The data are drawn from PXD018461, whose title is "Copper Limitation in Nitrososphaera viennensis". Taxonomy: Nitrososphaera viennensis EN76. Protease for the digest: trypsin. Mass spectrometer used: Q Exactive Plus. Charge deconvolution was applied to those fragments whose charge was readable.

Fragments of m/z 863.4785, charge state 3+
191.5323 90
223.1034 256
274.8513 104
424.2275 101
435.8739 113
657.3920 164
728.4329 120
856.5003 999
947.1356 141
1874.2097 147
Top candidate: KDPLGHLLADAPEYLVGAAAAALVGR
P(correct): 0.60
Interpreted peaks:
657.39: y7
728.43: y8
856.50: y10